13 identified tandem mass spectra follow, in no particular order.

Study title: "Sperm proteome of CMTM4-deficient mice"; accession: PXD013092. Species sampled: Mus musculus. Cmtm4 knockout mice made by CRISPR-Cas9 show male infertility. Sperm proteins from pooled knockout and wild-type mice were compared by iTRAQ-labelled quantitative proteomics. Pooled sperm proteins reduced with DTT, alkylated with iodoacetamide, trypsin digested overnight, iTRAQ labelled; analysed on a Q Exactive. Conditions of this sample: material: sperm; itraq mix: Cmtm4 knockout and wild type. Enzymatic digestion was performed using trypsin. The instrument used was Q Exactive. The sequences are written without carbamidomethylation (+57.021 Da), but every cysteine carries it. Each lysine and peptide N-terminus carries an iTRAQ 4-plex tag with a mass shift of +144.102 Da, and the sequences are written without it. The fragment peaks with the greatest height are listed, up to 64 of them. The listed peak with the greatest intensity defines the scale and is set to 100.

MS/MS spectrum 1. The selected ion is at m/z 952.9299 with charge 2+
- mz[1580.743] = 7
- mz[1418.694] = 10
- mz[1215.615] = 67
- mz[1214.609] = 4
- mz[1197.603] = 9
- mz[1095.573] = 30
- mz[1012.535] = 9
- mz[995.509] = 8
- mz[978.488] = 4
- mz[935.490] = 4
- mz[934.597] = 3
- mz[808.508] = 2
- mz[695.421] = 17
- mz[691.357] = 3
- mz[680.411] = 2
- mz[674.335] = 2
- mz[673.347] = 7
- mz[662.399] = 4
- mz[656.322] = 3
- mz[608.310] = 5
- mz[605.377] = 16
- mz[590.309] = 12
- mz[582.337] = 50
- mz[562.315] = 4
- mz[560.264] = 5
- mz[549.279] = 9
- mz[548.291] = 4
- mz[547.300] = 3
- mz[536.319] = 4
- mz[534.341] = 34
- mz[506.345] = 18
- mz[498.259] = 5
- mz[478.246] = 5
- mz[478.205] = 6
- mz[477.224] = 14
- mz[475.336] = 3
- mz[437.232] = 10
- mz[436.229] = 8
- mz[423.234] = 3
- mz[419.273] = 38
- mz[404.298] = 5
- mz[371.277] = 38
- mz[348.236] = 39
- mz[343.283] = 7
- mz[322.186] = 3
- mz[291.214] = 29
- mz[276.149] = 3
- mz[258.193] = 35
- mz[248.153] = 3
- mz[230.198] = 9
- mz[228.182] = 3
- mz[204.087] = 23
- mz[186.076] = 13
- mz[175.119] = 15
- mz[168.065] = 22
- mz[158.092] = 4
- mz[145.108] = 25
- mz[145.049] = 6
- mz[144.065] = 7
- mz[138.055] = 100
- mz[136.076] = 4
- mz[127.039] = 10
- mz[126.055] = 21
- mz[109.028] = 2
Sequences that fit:
1. MSN(+892.32)ITFR (prob. 90%)
Labelled peaks:
138.055: HexNAc fragment oxonium
1215.615: Y1
145.108: whole tag
204.087: HexNAc oxonium
168.065: HexNAc-2H2O oxonium
175.119: y1
477.224: b3
186.076: HexNAc-H2O oxonium
590.309: b4
1418.694: Y2
1012.535: Y0
673.347: b5-H2O
144.065: HexNAc fragment oxonium
1580.743: Y3
608.310: Y1++
536.319: y4
562.315: a4
158.092: y1-NH3
423.234: y3
322.186: y2
276.149: b1
248.153: a1
691.357: b5
674.335: b5-NH3

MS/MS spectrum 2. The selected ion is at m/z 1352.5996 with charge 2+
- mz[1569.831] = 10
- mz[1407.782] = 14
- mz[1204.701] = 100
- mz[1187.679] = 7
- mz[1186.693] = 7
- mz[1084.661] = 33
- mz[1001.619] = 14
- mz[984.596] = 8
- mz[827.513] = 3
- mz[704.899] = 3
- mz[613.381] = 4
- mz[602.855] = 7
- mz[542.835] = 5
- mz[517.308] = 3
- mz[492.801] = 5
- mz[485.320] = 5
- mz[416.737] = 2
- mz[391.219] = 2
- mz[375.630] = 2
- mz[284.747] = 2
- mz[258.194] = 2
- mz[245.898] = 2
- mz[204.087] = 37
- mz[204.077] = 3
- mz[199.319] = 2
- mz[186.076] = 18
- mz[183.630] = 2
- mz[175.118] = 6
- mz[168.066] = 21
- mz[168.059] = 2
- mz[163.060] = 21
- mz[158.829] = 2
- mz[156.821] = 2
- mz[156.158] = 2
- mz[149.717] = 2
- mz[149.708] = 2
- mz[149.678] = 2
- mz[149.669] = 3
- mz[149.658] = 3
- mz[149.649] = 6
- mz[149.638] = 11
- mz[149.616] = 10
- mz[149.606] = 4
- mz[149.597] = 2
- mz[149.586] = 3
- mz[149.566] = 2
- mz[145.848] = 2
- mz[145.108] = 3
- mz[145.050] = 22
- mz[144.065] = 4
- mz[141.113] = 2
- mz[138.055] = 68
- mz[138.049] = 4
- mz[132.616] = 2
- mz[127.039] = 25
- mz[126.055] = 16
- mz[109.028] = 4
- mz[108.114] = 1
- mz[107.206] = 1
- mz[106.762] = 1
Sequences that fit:
1. LLN(+1702.58)QTLR (prob. 90%)
Labelled peaks:
1204.701: Y1
138.055: HexNAc fragment oxonium
204.087: HexNAc oxonium
168.066: HexNAc-2H2O oxonium
186.076: HexNAc-H2O oxonium
1001.619: Y0
1407.782: Y2
1569.831: Y3
602.855: Y1++
175.118: y1
485.320: b3
144.065: HexNAc fragment oxonium
613.381: b4
827.513: b6
517.308: y4
145.108: whole tag
258.194: b1

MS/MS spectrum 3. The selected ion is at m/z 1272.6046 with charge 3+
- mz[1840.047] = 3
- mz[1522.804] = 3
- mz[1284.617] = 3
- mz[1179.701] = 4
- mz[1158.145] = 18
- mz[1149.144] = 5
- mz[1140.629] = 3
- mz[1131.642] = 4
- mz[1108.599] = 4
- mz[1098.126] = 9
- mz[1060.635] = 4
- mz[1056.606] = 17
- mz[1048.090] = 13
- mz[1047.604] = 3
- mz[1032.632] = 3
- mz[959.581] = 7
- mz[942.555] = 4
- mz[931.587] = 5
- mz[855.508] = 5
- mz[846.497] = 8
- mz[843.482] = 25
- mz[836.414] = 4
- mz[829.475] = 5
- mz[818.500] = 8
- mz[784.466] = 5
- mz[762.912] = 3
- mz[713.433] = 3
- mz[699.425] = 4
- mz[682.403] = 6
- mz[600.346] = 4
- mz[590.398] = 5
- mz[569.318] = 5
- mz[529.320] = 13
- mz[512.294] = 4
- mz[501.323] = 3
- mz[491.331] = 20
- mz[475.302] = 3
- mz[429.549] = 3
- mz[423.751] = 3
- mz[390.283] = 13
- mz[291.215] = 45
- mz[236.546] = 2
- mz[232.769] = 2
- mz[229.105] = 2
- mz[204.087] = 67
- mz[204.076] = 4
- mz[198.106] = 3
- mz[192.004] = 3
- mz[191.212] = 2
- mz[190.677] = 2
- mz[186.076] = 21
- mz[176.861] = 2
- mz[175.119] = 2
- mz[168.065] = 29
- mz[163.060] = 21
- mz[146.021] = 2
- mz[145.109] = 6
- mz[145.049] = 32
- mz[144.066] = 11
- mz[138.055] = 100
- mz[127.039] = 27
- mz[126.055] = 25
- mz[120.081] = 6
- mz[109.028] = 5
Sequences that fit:
1. RVEGLFLTFSGGN(+1702.58)VTVK via the M+1 peak (prob. 90%)
Labelled peaks:
138.055: HexNAc fragment oxonium
204.087: HexNAc oxonium
291.215: y1
168.065: HexNAc-2H2O oxonium
186.076: HexNAc-H2O oxonium
491.331: y3
1158.145: Y1++
1056.606: Y0++
529.320: b3
390.283: y2
144.066: HexNAc fragment oxonium
846.497: b6
818.500: a6
959.581: b7
682.403: b5-NH3
145.109: whole tag
120.081: F immonium
569.318: b4-NH3
829.475: b6-NH3
931.587: a7
590.398: y4
699.425: b5
1060.635: b8
942.555: b7-NH3
512.294: b3-NH3
423.751: b6++
501.323: a3
1522.804: b13
1032.632: a8

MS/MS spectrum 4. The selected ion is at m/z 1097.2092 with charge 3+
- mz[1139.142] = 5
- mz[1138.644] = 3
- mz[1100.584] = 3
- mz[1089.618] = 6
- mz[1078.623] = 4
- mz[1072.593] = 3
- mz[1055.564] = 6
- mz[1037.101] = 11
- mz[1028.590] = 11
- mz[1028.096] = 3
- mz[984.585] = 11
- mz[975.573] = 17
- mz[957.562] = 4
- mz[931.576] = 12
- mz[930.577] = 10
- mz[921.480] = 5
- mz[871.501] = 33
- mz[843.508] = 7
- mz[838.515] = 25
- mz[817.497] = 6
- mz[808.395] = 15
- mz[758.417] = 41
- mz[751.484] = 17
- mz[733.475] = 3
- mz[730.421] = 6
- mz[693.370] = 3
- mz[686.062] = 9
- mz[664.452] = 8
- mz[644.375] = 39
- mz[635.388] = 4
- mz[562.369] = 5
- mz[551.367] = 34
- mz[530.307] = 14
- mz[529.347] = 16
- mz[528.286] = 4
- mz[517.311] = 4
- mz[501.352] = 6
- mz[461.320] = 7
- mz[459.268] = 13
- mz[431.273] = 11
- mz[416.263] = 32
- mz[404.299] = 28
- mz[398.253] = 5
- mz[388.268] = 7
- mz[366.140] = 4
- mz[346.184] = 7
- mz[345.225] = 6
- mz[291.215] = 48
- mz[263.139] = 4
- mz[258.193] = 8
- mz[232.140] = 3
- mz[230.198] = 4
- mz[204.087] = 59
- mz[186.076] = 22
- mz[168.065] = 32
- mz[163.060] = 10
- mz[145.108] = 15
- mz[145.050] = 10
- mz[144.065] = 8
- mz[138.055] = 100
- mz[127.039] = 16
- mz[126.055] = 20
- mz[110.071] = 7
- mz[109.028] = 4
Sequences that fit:
1. LSALDNLLN(+1216.42)HSSIFLK (prob. 90%)
Labelled peaks:
138.055: HexNAc fragment oxonium
204.087: HexNAc oxonium
291.215: y1
758.417: b6
644.375: b5
551.367: y3
871.501: b7
168.065: HexNAc-2H2O oxonium
416.263: b3
404.299: y2
838.515: y6
186.076: HexNAc-H2O oxonium
975.573: y7
751.484: y5
529.347: b4
145.108: whole tag
1037.101: Y0++
984.585: b8
258.193: b1
664.452: y4
144.065: HexNAc fragment oxonium
843.508: a7
388.268: a3
110.071: H immonium
345.225: b2
730.421: a6
1089.618: y8
501.352: a4
398.253: b3-H2O
1139.142: Y1++ 13C
230.198: a1
957.562: y7-H2O
366.140: HexHexNAc oxonium
733.475: y5-H2O
1138.644: Y1++
1072.593: y8-NH3

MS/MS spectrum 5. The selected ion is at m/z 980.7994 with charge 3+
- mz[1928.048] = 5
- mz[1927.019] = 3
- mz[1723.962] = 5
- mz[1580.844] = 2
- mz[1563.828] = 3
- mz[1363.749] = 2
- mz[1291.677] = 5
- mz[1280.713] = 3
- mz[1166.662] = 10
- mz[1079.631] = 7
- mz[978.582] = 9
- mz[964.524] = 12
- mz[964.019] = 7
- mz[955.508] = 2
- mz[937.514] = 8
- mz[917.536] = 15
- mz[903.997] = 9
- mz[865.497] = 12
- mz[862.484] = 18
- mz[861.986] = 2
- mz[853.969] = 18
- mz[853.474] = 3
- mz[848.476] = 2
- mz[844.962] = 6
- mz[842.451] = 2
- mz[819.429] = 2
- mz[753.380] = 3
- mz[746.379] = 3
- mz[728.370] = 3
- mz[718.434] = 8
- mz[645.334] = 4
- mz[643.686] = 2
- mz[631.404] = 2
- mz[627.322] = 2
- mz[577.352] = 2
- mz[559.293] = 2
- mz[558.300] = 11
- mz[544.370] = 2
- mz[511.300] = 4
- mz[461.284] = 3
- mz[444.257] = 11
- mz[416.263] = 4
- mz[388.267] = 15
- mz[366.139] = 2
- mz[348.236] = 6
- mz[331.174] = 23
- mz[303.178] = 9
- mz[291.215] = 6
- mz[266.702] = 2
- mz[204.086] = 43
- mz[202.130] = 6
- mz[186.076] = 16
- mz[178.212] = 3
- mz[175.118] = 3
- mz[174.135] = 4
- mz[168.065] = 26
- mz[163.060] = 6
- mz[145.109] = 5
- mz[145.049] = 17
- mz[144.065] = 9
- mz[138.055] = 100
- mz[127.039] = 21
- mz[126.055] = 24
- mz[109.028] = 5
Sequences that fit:
1. GELN(+1216.42)STLFSSRPK (prob. 90%)
Labelled peaks:
138.055: HexNAc fragment oxonium
204.086: HexNAc oxonium
168.065: HexNAc-2H2O oxonium
331.174: b2
862.484: Y0++
186.076: HexNAc-H2O oxonium
388.267: y2
964.524: Y1++ 13C
865.497: y6
444.257: b3
558.300: b4
1166.662: y9
144.065: HexNAc fragment oxonium
303.178: a2
978.582: y7
718.434: y5
964.019: Y1++
1079.631: y8
202.130: b1
291.215: y1
1723.962: Y0
145.109: whole tag
416.263: a3
645.334: b5
174.135: a1
1927.019: Y1
728.370: b6-H2O
746.379: b6
1280.713: y10
366.139: HexHexNAc oxonium
631.404: y4
627.322: b5-H2O
842.451: b7-NH3
848.476: y6-NH3
544.370: y3

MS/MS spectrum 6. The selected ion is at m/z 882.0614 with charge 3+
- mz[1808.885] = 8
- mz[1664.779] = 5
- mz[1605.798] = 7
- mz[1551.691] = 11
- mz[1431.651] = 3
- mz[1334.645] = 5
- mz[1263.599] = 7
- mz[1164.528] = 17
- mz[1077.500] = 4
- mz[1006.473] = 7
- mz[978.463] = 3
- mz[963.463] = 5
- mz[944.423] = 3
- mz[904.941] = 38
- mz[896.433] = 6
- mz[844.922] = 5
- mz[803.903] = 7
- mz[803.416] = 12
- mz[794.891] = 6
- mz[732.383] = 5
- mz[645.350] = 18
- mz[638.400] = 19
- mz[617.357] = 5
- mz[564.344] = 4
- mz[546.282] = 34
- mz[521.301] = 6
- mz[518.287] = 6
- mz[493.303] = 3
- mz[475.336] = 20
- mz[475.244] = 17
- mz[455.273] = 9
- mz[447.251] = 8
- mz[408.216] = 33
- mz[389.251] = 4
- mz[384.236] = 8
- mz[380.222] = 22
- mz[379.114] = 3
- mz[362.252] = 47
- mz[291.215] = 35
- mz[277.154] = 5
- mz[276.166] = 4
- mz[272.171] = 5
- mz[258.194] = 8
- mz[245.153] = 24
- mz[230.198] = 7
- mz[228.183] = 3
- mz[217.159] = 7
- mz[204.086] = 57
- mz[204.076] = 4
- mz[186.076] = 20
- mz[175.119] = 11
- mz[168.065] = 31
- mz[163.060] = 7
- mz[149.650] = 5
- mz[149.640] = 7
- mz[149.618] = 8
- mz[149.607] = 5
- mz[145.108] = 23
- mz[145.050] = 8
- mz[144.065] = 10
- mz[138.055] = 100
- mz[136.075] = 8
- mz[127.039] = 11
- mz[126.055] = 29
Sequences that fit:
1. IGCAVSNCPNLTR, glycosylated (about 1038 Da of glycan, composition uncertain) (prob. 90%)
Labelled peaks:
138.055: HexNAc fragment oxonium
204.086: HexNAc oxonium
904.941: Y1++
546.282: b4
168.065: HexNAc-2H2O oxonium
145.108: whole tag
186.076: HexNAc-H2O oxonium
645.350: b5
475.244: b3
175.119: y1
144.065: HexNAc fragment oxonium
447.251: a3
258.194: b1
1808.885: Y1
1605.798: Y0
230.198: a1
518.287: a4
732.383: b6
617.357: a5
276.166: y2
389.251: y3
944.423: y8-NH3

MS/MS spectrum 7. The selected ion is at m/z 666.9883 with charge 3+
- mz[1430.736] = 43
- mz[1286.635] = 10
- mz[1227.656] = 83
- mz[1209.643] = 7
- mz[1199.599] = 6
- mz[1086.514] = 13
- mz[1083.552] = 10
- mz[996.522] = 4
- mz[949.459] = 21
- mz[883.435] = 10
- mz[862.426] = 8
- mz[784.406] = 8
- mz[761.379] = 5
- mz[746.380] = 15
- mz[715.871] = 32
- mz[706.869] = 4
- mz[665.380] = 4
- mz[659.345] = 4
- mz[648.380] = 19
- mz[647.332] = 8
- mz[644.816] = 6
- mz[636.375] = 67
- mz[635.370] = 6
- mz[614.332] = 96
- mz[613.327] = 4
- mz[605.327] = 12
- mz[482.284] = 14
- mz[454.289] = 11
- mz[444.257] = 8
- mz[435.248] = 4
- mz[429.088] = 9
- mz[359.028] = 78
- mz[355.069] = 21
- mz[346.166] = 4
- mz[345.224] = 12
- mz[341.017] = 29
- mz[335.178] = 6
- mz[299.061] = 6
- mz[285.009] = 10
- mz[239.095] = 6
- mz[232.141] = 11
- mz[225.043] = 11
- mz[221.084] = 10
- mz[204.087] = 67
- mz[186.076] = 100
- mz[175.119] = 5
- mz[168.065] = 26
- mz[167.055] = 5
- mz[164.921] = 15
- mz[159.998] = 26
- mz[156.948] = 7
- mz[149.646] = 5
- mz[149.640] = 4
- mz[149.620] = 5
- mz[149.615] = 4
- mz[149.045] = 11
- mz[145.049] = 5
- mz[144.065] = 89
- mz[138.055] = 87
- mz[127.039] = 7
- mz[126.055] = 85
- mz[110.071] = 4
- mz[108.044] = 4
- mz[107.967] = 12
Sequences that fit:
1. SLHSTNPTAR and O-linked sugar of composition HexNAc3Hex1 (+771.291 Da), position not fixed by the fragments (prob. 90%)
Labelled peaks:
186.076: HexNAc-H2O oxonium
614.332: Y0++
144.065: HexNAc fragment oxonium
138.055: HexNAc fragment oxonium
1227.656: Y0
204.087: HexNAc oxonium
1430.736: Y1
715.871: Y1++
168.065: HexNAc-2H2O oxonium
746.380: y7
482.284: b3
345.224: b2
454.289: a3
232.141: b1
883.435: y8
784.406: b6
444.257: y4
175.119: y1
996.522: y9
110.071: H immonium
659.345: y6

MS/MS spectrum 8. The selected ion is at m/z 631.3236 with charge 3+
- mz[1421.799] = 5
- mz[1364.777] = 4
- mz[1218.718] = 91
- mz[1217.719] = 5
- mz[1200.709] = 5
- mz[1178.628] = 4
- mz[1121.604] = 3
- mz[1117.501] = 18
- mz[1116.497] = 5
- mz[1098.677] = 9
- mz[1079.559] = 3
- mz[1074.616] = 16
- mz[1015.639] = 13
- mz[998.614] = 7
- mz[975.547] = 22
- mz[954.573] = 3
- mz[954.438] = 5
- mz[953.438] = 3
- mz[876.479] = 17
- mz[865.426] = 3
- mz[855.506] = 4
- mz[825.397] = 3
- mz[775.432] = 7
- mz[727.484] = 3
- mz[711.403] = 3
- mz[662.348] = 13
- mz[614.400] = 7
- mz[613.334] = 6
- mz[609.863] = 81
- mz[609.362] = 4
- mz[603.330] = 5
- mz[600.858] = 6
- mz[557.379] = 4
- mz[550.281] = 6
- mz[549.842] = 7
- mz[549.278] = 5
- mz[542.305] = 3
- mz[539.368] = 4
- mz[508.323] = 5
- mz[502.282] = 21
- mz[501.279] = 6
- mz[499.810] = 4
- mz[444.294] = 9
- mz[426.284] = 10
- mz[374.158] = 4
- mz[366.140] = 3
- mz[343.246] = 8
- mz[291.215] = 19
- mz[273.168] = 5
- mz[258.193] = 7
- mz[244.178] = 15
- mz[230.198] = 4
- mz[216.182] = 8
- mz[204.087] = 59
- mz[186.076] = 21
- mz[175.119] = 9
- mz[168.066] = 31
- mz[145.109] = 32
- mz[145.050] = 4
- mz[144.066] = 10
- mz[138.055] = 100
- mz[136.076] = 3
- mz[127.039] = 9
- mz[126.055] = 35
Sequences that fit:
1. VVTLGLN(+876.32)R (prob. 90%)
Labelled peaks:
138.055: HexNAc fragment oxonium
1218.718: Y1
609.863: Y1++
204.087: HexNAc oxonium
145.109: whole tag
168.066: HexNAc-2H2O oxonium
186.076: HexNAc-H2O oxonium
244.178: b1
1015.639: Y0
426.284: b3-H2O
144.066: HexNAc fragment oxonium
175.119: y1
444.294: b3
343.246: b2
216.182: a1
614.400: b5
508.323: Y0++
1421.799: Y2
1364.777: Y1+Fuc
539.368: b4-H2O
557.379: b4
711.403: Y2++
366.140: HexHexNAc oxonium
727.484: b6

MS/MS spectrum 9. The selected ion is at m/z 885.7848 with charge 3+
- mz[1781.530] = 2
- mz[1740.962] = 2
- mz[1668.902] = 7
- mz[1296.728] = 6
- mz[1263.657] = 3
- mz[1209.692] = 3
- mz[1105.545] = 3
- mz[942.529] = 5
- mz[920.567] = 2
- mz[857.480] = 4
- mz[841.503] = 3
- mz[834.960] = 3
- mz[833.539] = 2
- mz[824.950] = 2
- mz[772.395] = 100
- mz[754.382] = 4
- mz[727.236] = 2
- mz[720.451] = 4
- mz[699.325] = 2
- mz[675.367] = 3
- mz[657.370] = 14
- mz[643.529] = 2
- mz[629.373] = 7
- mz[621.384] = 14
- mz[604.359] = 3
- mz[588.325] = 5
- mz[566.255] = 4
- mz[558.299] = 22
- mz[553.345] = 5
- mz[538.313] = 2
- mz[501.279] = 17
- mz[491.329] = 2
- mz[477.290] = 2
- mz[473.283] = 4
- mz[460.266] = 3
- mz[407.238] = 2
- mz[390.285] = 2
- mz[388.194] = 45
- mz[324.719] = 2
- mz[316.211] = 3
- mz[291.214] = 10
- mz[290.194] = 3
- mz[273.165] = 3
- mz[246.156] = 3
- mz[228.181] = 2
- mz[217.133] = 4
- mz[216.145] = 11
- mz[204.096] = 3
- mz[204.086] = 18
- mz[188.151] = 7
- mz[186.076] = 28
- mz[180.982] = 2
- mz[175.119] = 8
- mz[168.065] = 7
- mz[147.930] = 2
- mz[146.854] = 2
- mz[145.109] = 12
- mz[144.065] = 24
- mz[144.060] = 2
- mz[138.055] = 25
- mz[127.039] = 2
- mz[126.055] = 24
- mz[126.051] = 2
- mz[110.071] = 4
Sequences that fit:
1. APFQSSTTSLVPVHLR with O-linked sugar of composition HexNAc3Hex1 (+771.291 Da); the site is not settled (prob. 90%)
Labelled peaks:
186.076: HexNAc-H2O oxonium
138.055: HexNAc fragment oxonium
144.065: HexNAc fragment oxonium
204.086: HexNAc oxonium
621.384: y5
145.109: whole tag
216.145: b1
175.119: y1
188.151: a1
1668.902: y15
168.065: HexNAc-2H2O oxonium
1296.728: y12
942.529: Y0++
588.325: b4
720.451: y6
110.071: H immonium
1263.657: b11
1209.692: y11
604.359: y5-NH3
675.367: b5
460.266: b3
834.960: y15++
833.539: y7
920.567: y8

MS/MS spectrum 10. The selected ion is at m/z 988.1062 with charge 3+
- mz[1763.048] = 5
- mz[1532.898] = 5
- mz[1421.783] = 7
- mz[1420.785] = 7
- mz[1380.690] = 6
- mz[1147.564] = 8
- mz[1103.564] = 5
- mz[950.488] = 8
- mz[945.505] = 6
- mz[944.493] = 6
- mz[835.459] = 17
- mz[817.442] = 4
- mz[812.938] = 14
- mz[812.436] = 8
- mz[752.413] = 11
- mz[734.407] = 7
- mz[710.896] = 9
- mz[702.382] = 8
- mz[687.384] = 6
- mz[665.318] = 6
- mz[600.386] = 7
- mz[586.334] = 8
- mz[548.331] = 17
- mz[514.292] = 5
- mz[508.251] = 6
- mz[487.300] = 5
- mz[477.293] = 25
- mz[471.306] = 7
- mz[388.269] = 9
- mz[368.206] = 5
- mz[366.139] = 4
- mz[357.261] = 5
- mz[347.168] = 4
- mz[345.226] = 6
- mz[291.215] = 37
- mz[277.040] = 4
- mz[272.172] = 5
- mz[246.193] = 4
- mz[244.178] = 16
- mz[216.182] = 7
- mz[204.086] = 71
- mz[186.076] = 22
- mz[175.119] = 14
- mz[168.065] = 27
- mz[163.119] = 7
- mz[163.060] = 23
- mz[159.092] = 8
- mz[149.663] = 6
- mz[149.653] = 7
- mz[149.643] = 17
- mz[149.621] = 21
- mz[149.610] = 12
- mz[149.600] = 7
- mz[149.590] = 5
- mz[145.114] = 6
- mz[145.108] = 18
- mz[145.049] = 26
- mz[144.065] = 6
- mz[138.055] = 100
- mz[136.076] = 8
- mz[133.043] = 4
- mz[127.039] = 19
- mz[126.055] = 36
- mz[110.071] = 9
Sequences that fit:
1. VIN(+1540.53)DTWAWK via the M+1 peak (prob. 90%)
Labelled peaks:
138.055: HexNAc fragment oxonium
204.086: HexNAc oxonium
291.215: y1
168.065: HexNAc-2H2O oxonium
477.293: y2
186.076: HexNAc-H2O oxonium
145.108: whole tag
835.459: y5
548.331: y3
244.178: b1
812.938: Y1++ 13C
710.896: Y0++
950.488: y6
812.436: Y1++
159.092: W immonium
586.334: b4
1421.783: Y0 13C
1420.785: Y0
734.407: y4
471.306: b3
216.182: a1
144.065: HexNAc fragment oxonium
687.384: b5
944.493: b7
357.261: b2
817.442: y5-H2O
366.139: HexHexNAc oxonium

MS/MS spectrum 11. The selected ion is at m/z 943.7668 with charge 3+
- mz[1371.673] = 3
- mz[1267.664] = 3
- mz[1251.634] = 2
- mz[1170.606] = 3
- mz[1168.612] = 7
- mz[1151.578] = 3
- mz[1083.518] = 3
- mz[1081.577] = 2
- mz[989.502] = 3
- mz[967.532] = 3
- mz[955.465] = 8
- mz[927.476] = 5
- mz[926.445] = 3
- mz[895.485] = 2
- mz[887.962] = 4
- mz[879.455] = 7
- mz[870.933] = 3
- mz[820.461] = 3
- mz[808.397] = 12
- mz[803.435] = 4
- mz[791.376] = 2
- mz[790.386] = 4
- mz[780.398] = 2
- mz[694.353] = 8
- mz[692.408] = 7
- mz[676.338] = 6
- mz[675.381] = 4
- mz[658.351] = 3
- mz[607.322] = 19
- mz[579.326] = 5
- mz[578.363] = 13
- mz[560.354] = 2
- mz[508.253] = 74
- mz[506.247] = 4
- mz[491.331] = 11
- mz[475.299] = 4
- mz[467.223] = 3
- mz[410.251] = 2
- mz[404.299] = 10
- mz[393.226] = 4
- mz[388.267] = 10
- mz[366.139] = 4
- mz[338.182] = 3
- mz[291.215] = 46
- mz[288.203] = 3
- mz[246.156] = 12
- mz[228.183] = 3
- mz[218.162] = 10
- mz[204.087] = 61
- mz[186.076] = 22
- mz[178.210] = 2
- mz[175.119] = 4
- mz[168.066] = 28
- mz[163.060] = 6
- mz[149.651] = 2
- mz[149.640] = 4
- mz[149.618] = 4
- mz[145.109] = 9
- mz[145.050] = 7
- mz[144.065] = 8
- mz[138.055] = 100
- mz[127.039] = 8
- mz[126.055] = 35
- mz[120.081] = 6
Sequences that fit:
1. TFDVSNFQN(+1054.37)SSIK (prob. 90%)
Labelled peaks:
138.055: HexNAc fragment oxonium
508.253: b3
204.087: HexNAc oxonium
291.215: y1
168.066: HexNAc-2H2O oxonium
186.076: HexNAc-H2O oxonium
607.322: b4
578.363: y4
246.156: b1
808.397: b6
491.331: y3
218.162: a1
404.299: y2
145.109: whole tag
144.065: HexNAc fragment oxonium
955.465: b7
694.353: b5
692.408: y5
1168.612: y9
120.081: F immonium
676.338: b5-H2O
579.326: a4
927.476: a7
675.381: y5-NH3
887.962: Y0++
803.435: y6-NH3
393.226: b2
790.386: b6-H2O
366.139: HexHexNAc oxonium
1083.518: b8
967.532: y7
989.502: Y1++
820.461: y6
1151.578: y9-NH3
560.354: y4-H2O
791.376: b6-NH3
780.398: a6
1081.577: y8

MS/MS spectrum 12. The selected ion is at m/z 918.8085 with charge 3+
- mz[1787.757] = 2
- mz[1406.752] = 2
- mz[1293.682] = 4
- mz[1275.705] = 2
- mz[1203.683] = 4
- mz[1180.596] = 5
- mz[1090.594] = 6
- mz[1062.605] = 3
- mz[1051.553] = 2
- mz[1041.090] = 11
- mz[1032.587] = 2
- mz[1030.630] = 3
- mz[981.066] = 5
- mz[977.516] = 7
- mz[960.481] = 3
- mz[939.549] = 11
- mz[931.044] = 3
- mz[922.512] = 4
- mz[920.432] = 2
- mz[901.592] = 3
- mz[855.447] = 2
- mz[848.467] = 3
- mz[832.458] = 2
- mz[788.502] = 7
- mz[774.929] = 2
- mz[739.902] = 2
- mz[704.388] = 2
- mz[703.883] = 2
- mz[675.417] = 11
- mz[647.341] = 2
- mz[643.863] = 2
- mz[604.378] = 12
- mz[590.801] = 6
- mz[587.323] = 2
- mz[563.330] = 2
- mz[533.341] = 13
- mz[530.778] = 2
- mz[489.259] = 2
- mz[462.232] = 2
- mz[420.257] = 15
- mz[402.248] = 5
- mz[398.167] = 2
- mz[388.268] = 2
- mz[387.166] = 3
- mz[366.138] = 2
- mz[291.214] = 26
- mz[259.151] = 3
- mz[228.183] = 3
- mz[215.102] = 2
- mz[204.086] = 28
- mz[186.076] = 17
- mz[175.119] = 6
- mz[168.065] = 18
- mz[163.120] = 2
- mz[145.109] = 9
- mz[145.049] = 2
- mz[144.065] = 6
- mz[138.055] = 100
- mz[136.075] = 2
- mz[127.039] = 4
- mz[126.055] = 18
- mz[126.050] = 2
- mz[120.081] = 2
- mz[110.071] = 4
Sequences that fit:
1. NSTKEEILAALEK plus an N-glycan near 876 Da; its composition is open (prob. 90%)
Labelled peaks:
138.055: HexNAc fragment oxonium
204.086: HexNAc oxonium
291.214: y1
168.065: HexNAc-2H2O oxonium
186.076: HexNAc-H2O oxonium
420.257: y2
533.341: y3
604.378: y4
1041.090: Y1++
939.549: Y0++
675.417: y5
145.109: whole tag
788.502: y6
977.516: b6
144.065: HexNAc fragment oxonium
1090.594: b7
402.248: y2-H2O
1203.683: b8
259.151: b1
960.481: b6-NH3
1030.630: y8
848.467: b5
1062.605: a7
901.592: y7
366.138: HexHexNAc oxonium
489.259: b6++

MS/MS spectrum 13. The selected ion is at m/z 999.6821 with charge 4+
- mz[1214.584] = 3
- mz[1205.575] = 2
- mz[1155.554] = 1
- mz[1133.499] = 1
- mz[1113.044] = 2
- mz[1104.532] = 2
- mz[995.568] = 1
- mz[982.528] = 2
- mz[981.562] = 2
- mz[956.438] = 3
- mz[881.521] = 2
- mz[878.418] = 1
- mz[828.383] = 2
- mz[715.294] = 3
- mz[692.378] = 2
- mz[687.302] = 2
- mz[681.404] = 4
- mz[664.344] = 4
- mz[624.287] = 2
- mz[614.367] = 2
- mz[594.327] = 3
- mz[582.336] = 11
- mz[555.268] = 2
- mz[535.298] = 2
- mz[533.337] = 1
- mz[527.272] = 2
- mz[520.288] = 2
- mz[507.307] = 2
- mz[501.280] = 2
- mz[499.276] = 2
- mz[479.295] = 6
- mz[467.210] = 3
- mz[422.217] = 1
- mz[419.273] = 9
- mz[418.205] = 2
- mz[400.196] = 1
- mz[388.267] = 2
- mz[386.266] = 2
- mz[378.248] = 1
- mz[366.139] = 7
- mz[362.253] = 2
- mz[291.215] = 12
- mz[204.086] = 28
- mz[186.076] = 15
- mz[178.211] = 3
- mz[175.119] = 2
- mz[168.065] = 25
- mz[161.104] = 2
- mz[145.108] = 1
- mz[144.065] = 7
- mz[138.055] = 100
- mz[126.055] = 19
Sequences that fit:
1. DGTHCLQCNNSLVYGAK plus an N-glycan near 1769 Da; its composition is open, taking the precursor as the M+2 isotope peak (prob. 90%)
Labelled peaks:
138.055: HexNAc fragment oxonium
204.086: HexNAc oxonium
168.065: HexNAc-2H2O oxonium
186.076: HexNAc-H2O oxonium
291.215: y1
582.336: y4
419.273: y3
366.139: HexHexNAc oxonium
144.065: HexNAc fragment oxonium
681.404: y5
1214.584: Y1++
956.438: b7
715.294: b5
1113.044: Y0++
828.383: b6
362.253: y2
527.272: a4
555.268: b4
687.302: a5
418.205: b3
881.521: y7
400.196: b3-H2O
145.108: whole tag
995.568: y8